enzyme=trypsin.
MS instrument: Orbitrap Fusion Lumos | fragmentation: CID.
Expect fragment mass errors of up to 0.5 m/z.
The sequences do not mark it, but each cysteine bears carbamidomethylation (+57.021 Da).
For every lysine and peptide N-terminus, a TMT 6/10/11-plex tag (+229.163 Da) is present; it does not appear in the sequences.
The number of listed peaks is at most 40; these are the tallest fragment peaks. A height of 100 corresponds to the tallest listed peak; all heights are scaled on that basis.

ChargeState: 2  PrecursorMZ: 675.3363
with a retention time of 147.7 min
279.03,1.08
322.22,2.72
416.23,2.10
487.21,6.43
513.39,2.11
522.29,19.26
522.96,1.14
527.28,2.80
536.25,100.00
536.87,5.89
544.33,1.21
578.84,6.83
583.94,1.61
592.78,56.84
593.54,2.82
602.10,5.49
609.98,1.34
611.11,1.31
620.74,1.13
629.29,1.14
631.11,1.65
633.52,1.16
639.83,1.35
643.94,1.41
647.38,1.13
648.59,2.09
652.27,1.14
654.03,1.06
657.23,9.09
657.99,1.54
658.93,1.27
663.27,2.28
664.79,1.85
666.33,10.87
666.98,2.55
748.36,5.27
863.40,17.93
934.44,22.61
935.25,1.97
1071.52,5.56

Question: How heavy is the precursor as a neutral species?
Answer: Applying (m/z − 1.00728) × 2 yields 1348.658 Da.

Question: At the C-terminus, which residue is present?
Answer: That is phenylalanine (F).

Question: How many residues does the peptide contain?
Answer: Residues: 9.

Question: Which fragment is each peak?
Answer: y3 +HIF (416.23) | b4 (748.36) | b5 +D (863.40) | b6 +A (934.44) | b7 +H (1071.52) | b7^2 (536.25) | b8^2 +I (592.78) | prec-H2O^2 (666.33) | b6 13C (935.25)

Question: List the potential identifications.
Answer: FQQDDAHIF (confident, 99%)

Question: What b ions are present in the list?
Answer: b4, b5, b6, b7 and b8.